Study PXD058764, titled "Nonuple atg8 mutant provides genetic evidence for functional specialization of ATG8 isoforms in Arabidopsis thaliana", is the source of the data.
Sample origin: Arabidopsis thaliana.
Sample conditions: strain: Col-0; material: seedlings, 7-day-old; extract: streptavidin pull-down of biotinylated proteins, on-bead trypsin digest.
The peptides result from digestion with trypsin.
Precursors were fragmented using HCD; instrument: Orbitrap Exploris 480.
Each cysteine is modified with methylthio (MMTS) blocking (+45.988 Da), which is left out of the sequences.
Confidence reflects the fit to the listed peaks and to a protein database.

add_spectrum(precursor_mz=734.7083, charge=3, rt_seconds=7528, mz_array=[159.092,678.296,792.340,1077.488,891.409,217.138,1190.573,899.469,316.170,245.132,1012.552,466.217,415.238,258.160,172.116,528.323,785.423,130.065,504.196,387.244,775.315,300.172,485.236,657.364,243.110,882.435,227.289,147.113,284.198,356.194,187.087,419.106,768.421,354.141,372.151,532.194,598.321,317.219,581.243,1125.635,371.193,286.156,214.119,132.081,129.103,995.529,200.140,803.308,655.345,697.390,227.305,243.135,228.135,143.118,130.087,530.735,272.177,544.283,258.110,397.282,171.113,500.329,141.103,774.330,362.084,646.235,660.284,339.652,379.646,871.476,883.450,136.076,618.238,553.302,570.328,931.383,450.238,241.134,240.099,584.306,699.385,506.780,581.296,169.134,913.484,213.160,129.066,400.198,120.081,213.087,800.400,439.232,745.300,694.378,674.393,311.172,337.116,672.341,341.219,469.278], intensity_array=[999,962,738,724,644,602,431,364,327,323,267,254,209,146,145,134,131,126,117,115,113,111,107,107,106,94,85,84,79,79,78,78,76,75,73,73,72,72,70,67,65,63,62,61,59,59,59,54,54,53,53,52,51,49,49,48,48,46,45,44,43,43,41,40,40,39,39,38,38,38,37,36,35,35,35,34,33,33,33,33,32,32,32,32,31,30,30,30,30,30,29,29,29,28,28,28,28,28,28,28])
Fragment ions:
  129.103 y1-H2O
  130.087 y1-NH3
  143.118 internal AV-CO
  147.113 y1
  159.092 Imm-W
  171.113 internal AV
  200.140 internal NI-CO
  213.087 internal PD
  213.160 internal VL
  214.119 internal VN
  217.138 a2
  228.135 internal NI
  240.099 internal EQ-H2O
  243.110 internal QN
  243.135 internal LE
  245.132 b2
  258.110 internal EQ
  258.160 internal WV-CO
  272.177 internal LW-CO
  284.198 internal LAV
  286.156 internal WV
  300.172 internal LW
  311.172 internal VNP
  316.170 b3
  317.219 y3
  339.652 y6++
  341.219 internal NIL
  354.141 internal EQN-H2O
  356.194 internal QNI
  362.084 internal PDC
  371.193 internal LEQ
  372.151 internal EQN
  387.244 a4
  397.282 internal LAVL
  400.198 internal WVN
  415.238 b4
  419.106 internal PDCG
  466.217 y4
  469.278 internal QNIL
  485.236 internal LEQN
  500.329 a5
  528.323 b5
  530.735 y9-NH3++
  532.194 internal PDCGL
  581.243 y5
  657.364 b6
  660.284 y6-H2O
  678.296 y6
  774.330 y7-H2O
  775.315 y7-NH3
  785.423 b7
  792.340 y7
  871.476 a8
  882.435 b8-NH3
  891.409 y8
  899.469 b8
  995.529 b9-NH3
  1012.552 b9
  1077.488 y9
  1125.635 b10
  1190.573 y10
Leading candidate: MLAVLEQNILWVNPDCGLK - very strong
Modified residues: only the fixed ones
Monoisotopic mass: 2201.1047 Da
Error: -0.7 ppm
Explained intensity: 84%
Bond coverage: 16 of 18
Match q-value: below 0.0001
Precursor neutral mass: 2201.103 Da
Residues the ladder does not order: M1-L2, G17-L18